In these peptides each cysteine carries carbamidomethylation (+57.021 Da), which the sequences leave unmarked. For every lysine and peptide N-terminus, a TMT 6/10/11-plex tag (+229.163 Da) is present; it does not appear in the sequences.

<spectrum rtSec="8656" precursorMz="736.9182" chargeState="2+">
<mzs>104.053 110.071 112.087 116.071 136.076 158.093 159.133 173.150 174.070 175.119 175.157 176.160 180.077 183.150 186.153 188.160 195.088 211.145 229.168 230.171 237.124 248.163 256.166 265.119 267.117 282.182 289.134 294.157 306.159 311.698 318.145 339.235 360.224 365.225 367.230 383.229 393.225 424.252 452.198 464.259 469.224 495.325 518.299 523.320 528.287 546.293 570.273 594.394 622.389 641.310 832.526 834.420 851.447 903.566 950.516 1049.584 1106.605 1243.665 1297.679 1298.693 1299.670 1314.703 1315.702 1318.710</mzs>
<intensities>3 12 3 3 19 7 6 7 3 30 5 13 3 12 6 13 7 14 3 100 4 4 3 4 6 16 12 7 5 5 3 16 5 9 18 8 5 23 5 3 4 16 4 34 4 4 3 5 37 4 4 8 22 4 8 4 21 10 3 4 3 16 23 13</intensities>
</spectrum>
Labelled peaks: 175.119 y1, 306.159 y2, 469.224 y3, 570.273 y4, 641.310 y5, 851.447 y7, 950.516 y8, 1049.584 y9, 1106.605 y10, 367.230 b1, 424.252 b2, 523.320 b3, 622.389 b4, 360.224 b5²⁺, 832.526 b6, 903.566 b7, 158.093 y1-NH3, 289.134 y2-NH3, 452.198 y3-NH3, 834.420 y7-NH3, 339.235 a1, 495.325 a3, 594.394 a4, 183.150 internal PL-CO, 211.145 internal PL, 237.124 internal TY-CO, 256.166 internal GVV, 265.119 internal TY, 282.182 internal PLA, 383.229 internal PLAT, 546.293 internal PLATY, 104.053 imm(M), 110.071 imm(H), 112.087 imm(R-NH3), 136.076 imm(Y), 230.171 whole tag
Proposed sequence: HGVVPLATYMR
Match probability: 99%
Bonds covered: 10 of 10
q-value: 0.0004
Taxon: Mus musculus
Measured neutral mass: 1471.822 Da

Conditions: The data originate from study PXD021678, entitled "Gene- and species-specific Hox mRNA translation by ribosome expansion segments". Taxonomy: Mus musculus. Digestion enzyme: trypsin. Precursors were fragmented using HCD; instrument: LTQ Orbitrap Elite.